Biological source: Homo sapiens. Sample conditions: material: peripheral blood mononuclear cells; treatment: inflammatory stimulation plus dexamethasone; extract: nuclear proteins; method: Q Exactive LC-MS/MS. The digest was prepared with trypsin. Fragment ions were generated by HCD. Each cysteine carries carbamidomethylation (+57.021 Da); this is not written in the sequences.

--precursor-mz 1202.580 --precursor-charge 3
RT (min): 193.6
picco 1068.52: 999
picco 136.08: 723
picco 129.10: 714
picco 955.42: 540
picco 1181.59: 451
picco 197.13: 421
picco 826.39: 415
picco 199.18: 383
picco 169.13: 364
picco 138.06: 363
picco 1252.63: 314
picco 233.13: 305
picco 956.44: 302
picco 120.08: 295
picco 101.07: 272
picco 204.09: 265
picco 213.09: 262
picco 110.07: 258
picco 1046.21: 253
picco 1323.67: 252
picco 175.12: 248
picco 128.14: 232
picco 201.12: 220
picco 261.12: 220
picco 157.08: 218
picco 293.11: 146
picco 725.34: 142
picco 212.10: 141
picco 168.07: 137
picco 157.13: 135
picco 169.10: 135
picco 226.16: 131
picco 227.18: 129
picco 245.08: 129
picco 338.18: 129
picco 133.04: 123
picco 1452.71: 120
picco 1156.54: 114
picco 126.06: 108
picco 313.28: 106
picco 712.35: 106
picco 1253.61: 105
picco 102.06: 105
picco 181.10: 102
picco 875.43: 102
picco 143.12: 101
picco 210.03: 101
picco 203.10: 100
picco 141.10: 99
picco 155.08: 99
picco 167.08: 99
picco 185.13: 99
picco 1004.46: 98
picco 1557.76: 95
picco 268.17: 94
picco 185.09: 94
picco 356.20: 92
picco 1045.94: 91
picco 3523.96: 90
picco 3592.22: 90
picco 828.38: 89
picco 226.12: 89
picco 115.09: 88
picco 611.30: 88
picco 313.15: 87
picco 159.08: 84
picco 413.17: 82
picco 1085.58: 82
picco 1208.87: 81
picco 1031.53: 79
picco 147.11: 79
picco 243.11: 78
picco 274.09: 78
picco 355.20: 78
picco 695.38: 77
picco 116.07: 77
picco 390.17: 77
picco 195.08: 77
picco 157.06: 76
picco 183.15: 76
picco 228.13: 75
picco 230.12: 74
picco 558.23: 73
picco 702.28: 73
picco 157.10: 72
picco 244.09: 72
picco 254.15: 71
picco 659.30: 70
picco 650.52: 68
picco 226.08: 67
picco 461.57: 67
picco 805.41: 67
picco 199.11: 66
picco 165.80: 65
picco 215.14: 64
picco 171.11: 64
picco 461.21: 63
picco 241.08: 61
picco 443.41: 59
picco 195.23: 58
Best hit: LLGGQTSYQSAGDPKEDELYEAAIIETNCIYR selected as M+1
Certainty: 90%
Molecular formula: C156H242N40O56S
Monoisotopic mass: 3603.7039 Da
Explained intensity: 37%
Cleavages seen: 12 of 31
Organism: Homo sapiens
Order taken from the database: G3-Y20, C29-I30
Assigned peaks: Imm-Q (101.07), Imm-E (102.06), Imm-C(cam) (133.04), Imm-Y (136.08), y1 (175.12), a2 (199.18), b2 (227.18), int LGG (228.13), int GGQ (243.11), int AGD (244.09), y2 (338.18), int PKE (355.20), int LGGQ (356.20), y4 (611.30), int PKEDEL (712.35), y5 (725.34), y6 (826.39), y7 (955.42), y8 (1068.52), y9 (1181.59), y10 (1252.63), y11 (1323.67), y12 (1452.71)